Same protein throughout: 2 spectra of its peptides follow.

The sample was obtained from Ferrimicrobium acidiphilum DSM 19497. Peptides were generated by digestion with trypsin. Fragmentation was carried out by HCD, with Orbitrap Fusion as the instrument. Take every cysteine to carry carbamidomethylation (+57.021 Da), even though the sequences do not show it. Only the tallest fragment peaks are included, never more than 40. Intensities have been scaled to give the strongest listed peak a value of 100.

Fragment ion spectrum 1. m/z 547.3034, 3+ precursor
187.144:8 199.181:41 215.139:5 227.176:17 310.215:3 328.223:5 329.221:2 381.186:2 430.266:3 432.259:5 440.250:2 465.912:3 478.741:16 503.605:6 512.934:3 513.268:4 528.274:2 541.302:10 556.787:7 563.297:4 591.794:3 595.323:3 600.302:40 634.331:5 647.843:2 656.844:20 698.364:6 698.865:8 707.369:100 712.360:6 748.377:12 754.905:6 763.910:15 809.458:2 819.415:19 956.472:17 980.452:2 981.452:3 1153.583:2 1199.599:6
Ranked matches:
#1 LLTLSGVHANAMGISR: 0.99
Fragment assignments: internal-LT-CO at 187.144 | a(2) at 199.181 | internal-LT at 215.139 | b(2) at 227.176 | b(3)-H2O at 310.215 | b(3) at 328.223 | internal-SGVH at 381.186 | y(4) at 432.259 | y(9) 2+ at 478.741 | y(10) 2+ at 528.274 | p-H2O 3+ at 541.302 | y(11) 2+ at 556.787 | y(5) at 563.297 | y(12)-NH3 2+ at 591.794 | y(12) 2+ at 600.302 | y(6) at 634.331 | y(13)-H2O 2+ at 647.843 | y(13) 2+ at 656.844 | y(14)-H2O 2+ at 698.364 | y(14)-H2O 2+ isotope at 698.865 | y(14) 2+ at 707.369 | y(7) at 748.377 | y(15)-H2O 2+ at 754.905 | y(15) 2+ at 763.910 | y(8) at 819.415 | y(9) at 956.472 | y(12) at 1199.599

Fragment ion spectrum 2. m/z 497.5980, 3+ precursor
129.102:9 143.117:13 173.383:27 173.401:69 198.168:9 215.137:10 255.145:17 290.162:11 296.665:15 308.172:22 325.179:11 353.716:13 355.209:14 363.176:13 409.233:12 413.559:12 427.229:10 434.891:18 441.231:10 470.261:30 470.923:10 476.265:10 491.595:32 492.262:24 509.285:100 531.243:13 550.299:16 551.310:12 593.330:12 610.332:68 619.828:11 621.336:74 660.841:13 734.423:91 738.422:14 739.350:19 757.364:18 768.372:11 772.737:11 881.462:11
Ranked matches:
#1 GLHLEALM[Oxidation]TPGHAK: 0.99
Fragment assignments: y(1)-H2O at 129.102 | a(2) at 143.117 | y(5) 2+ at 255.145 | b(3)-H2O at 290.162 | y(6)-H2O 2+ at 296.665 | b(3) at 308.172 | y(3) at 355.209 | internal-PGHA at 363.176 | b(8) 2+ at 441.231 | p-CH4SO 3+ at 476.265 | p-H2O 3+ at 491.595 | y(5)-NH3 at 492.262 | y(5) at 509.285 | b(5) at 550.299 | y(6) at 610.332 | b(6) at 621.336 | y(12) 2+ at 660.841 | b(7) at 734.423 | y(7)-H2O at 739.350 | y(7) at 757.364 | b(8) at 881.462

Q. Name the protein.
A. Hydroxyacylglutathione hydrolase (gloB1, A0A0D8FVL8).

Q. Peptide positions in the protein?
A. GLHLEALMTPGHAK (146-159), LLTLSGVHANAMGISR (279-294).

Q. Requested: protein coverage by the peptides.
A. 30/311 residues (10%).